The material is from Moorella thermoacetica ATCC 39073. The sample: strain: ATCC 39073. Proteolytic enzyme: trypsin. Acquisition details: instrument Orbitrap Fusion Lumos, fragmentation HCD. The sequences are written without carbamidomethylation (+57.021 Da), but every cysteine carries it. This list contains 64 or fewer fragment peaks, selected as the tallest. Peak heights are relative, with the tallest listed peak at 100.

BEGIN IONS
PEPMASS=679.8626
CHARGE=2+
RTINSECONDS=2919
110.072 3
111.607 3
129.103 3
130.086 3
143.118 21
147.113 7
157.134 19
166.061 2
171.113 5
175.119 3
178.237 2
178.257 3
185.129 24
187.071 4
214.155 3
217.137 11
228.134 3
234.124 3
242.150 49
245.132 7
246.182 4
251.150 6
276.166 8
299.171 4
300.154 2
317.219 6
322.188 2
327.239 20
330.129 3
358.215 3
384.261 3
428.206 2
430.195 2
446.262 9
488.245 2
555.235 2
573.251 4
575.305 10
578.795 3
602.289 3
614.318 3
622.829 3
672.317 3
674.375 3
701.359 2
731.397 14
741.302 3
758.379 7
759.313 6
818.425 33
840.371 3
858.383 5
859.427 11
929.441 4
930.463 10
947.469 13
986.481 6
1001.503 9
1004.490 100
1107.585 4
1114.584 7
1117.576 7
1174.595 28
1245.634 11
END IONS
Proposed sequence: IAGIGESGVEEAVK [confident]
Chemical formula: C58H99N15O22; Backbone bonds with an ion: 13 of 13; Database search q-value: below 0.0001; Precursor neutral mass: 1357.711 Da; Residues whose order the peaks leave open: none
Fragment ions:
mz,ion
129.103,y1-H2O
130.086,y1-NH3
143.118,GI-CO internal
147.113,y1
157.134,a2
171.113,GI internal
185.129,b2
187.071,GE internal
214.155,a3
228.134,GIG internal
242.150,b3
246.182,y2
299.171,AGIG internal
300.154,IGE internal
317.219,y3
330.129,EEA internal
446.262,y4
575.305,y5
578.795,y12-H2O²⁺
614.318,y13-H2O²⁺
674.375,y6
731.397,y7
818.425,y8
947.469,y9
986.481,y10-H2O
1004.490,y10
1117.576,y11
1174.595,y12
1245.634,y13